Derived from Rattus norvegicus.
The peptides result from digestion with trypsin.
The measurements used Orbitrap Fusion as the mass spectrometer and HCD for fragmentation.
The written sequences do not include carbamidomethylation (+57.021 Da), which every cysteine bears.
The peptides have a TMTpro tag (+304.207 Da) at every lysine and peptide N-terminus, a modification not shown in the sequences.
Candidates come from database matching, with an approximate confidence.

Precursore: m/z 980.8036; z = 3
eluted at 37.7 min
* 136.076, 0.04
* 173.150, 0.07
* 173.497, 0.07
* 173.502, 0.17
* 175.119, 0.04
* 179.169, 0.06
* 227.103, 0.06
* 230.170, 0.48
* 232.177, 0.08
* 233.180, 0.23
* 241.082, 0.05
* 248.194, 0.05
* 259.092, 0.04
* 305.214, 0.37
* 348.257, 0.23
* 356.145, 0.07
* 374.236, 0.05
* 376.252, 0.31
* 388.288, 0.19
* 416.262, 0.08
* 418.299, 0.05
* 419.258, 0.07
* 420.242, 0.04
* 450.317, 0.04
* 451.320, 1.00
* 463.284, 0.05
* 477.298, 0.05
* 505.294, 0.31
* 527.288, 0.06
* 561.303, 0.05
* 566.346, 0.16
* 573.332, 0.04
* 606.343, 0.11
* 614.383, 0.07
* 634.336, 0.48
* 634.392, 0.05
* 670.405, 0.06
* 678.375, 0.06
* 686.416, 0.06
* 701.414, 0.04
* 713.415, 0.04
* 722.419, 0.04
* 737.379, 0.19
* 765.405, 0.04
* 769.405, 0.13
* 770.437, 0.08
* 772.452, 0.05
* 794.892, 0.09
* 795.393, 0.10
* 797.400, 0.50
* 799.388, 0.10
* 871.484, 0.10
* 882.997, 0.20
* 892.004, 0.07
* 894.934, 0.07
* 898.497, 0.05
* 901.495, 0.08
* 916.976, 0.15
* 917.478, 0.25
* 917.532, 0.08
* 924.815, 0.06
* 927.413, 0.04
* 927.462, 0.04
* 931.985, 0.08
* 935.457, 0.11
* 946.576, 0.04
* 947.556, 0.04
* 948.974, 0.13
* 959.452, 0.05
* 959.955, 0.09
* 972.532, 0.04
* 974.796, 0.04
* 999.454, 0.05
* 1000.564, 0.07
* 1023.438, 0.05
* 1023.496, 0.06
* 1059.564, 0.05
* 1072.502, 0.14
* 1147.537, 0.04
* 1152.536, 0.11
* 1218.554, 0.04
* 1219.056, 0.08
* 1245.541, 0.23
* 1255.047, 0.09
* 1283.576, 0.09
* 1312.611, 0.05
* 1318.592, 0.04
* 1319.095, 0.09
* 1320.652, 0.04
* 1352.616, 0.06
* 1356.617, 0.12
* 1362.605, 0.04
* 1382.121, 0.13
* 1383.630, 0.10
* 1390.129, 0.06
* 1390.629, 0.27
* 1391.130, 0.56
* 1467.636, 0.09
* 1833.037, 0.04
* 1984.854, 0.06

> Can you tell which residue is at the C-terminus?
Lysine, i.e. K.

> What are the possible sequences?
* AEEYPEEAEDREESTTGFDK | 0.99

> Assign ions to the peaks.
451.320 [y(1)+]; 797.400 [b(4)+]; 634.336 [b(3)+]; 305.214 [cleaved tag]; 376.252 [b(1)+]; 505.294 [b(2)+]; 348.257 [a(1)+]; 1245.541 [b(19)++]; 737.379 [y(10)++]; 566.346 [y(2)+]; 1072.502 [y(16)++]; 769.405 [a(4)+]; 1152.536 [b(7)+]; 606.343 [a(3)+]; 795.393 [y(11)++ 13C]; 871.484 [y(5)+]; 959.955 [y(14)++ 13C]; 1467.636 [b(10)+]; 794.892 [y(11)++]; 1219.056 [y(18)++ 13C]; 770.437 [y(4)+]; 356.145 [internal PEE]; 894.934 [y(13)++]; 1023.496 [b(6)+]; 227.103 [internal PE]; 1352.616 [b(9)+]; 477.298 [a(2)+]; 959.452 [y(14)++]; 1059.564 [y(7)+]; 241.082 [internal EE-H2O]; 974.796 [parent-H2O+++]; 259.092 [internal EE]; 1218.554 [y(18)++]; 972.532 [y(6)+]; 136.076 [Imm-Y]; 713.415 [y(3)+]

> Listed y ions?
y1, y2, y3, y4, y5, y6, y7, y10, y11, y13, y14, y16 and y18.

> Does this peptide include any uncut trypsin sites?
The count is 1, after R11.

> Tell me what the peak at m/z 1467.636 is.
That peak, m/z 1467.636, is b(10)+: the first 10 residues (AEEYPEEAED), charge 1+.